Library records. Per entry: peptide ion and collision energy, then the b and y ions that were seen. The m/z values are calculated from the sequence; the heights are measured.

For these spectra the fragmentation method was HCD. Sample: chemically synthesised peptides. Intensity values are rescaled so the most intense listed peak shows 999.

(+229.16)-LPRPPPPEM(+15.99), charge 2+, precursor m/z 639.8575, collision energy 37
343.254 = 999 b1+,
444.287 = 650 b6++,
557.335 = 460 b8++,
936.461 = 349 y8+,
492.813 = 254 b7++,
596.408 = 254 b3+,
395.760 = 206 b5++,
489.201 = 174 y4+,
683.307 = 174 y6+,
166.053 = 111 y1+,
586.254 = 63 y5+,
392.149 = 48 y3+,
693.461 = 48 b4+,
1113.662 = 48 b8+,
347.234 = 32 b4++

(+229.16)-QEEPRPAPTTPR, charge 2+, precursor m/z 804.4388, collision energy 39
616.314 = 999 b3+,
496.785 = 939 y9++,
487.271 = 470 b2+,
739.410 = 470 y7+,
992.564 = 410 y9+,
272.172 = 330 y2+,
358.229 = 310 b1+,
175.119 = 290 y1+,
561.307 = 160 y10++,
869.468 = 160 b5+,
668.857 = 140 b10++,
571.320 = 130 y5+,
717.383 = 100 b11++,
373.219 = 90 y3+

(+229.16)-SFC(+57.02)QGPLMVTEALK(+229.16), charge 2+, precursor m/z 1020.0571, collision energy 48
317.202 = 999 b1+,
376.276 = 579 y1+,
464.271 = 450 b2+,
809.381 = 430 b5+,
624.301 = 360 b3+,
752.360 = 240 b4+,
489.360 = 160 y2+,
560.397 = 130 y3+,
1019.518 = 130 b7+,
906.434 = 60 b6+,
689.440 = 50 y4+,
790.487 = 50 y5+,
1150.559 = 20 b8+,
889.556 = 10 y6+

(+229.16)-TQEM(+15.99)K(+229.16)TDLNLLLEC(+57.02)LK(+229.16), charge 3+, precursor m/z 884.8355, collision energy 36
376.276 = 999 y1+,
891.517 = 958 y5+,
778.433 = 749 y4+,
649.390 = 666 y3+,
768.411 = 583 b9++,
654.847 = 500 b7++,
1004.601 = 500 y6+,
824.953 = 458 b10++,
489.360 = 375 y2+,
1344.812 = 333 y9+,
881.495 = 291 b11++,
331.218 = 208 b1+,
588.319 = 208 b3+,
1231.728 = 208 y8+,
1002.558 = 166 b13++,
1117.685 = 166 y7+,
459.276 = 125 b2+,
938.037 = 125 b12++,
711.389 = 83 b8++,
959.576 = 83 y12++,
1459.839 = 83 y10+

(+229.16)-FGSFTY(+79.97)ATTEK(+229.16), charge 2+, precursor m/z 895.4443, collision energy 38
376.276 = 999 y1+,
377.239 = 549 b1+,
521.292 = 519 b3+,
434.260 = 420 b2+,
505.318 = 350 y2+,
606.366 = 350 y3+,
707.414 = 320 y4+,
668.361 = 310 b4+,
769.408 = 250 b5+,
778.451 = 250 y5+,
1012.438 = 110 b6+,
1414.613 = 110 b10+,
1083.475 = 100 b7+,
1122.528 = 100 y7+,
1021.480 = 80 y6+,
1413.650 = 60 y10+,
1269.597 = 50 y8+,
1184.523 = 40 b8+,
1356.629 = 20 y9+

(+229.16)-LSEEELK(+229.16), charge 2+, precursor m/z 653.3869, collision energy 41
376.276 = 999 y1+,
817.414 = 909 b5+,
343.254 = 799 b1+,
688.371 = 719 b4+,
489.360 = 639 y2+,
559.329 = 539 b3+,
963.520 = 460 y6+,
430.286 = 430 b2+,
618.402 = 350 y3+,
747.445 = 270 y4+,
930.498 = 220 b6+,
876.488 = 140 y5+

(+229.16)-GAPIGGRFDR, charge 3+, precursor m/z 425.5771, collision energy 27
550.806 = 999 b9++,
358.229 = 789 b2+,
175.119 = 599 y1+,
419.758 = 150 b7++,
437.214 = 100 y3+,
459.251 = 90 y8++,
568.366 = 80 b4+,
455.282 = 50 b3+,
354.183 = 30 y6++,
625.387 = 30 b5+,
290.146 = 20 y2+,
325.672 = 20 y5++,
494.770 = 20 y9++,
287.192 = 10 b1+,
297.161 = 10 y4++,
493.293 = 10 b8++,
707.358 = 10 y6+

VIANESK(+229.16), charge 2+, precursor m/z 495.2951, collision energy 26
777.430 = 999 y5+,
463.308 = 639 y2+,
213.160 = 549 b2+,
706.393 = 380 y4+,
592.350 = 300 y3+,
376.276 = 220 y1+,
389.219 = 200 y5++,
284.197 = 150 b3+,
353.700 = 100 y4++,
445.761 = 90 y6++,
398.240 = 40 b4+,
527.282 = 40 b5+

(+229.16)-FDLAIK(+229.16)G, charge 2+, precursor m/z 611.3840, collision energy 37
492.266 = 999 b2+,
676.387 = 559 b4+,
433.297 = 460 y2+,
730.502 = 450 y5+,
605.350 = 340 b3+,
617.418 = 340 y4+,
789.471 = 330 b5+,
546.381 = 290 y3+,
845.529 = 260 y6+,
573.868 = 250 b6++,
377.239 = 230 b1+

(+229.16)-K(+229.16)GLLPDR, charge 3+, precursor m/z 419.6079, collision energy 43
175.119 = 999 y1+,
379.270 = 480 b3++,
322.728 = 230 b2++,
387.199 = 150 y3+,
435.812 = 120 b4++,
670.388 = 60 y6+,
541.852 = 50 b6++,
294.218 = 40 b1++,
500.283 = 30 y4+,
290.146 = 20 y2+,
644.450 = 20 b2+,
757.534 = 20 b3+

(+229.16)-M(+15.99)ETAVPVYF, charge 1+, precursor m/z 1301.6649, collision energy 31
777.401 = 999 b5+,
678.333 = 899 b4+,
607.296 = 180 b3+,
973.523 = 100 b7+,
525.271 = 90 y4+,
329.150 = 80 y2+,
506.248 = 70 b2+,
377.206 = 50 b1+,
874.454 = 30 b6+,
1136.586 = 30 b8+,
624.339 = 20 y5+

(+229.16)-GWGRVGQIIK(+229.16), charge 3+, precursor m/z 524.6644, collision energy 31
489.360 = 999 y2+,
376.276 = 789 y1+,
602.444 = 400 y3+,
343.700 = 370 b4++,
485.775 = 200 b7++,
598.859 = 190 b9++,
542.317 = 170 b8++,
643.401 = 140 y9++,
787.524 = 140 y5+,
421.745 = 130 b6++,
473.271 = 110 b2+,
886.592 = 110 y6+,
550.361 = 100 y8++,
287.192 = 90 b1+,
245.184 = 70 y2++,
530.292 = 60 b3+,
393.235 = 50 b5++,
301.726 = 30 y3++,
365.755 = 20 y4++,
686.394 = 20 b4+,
1196.710 = 20 b9+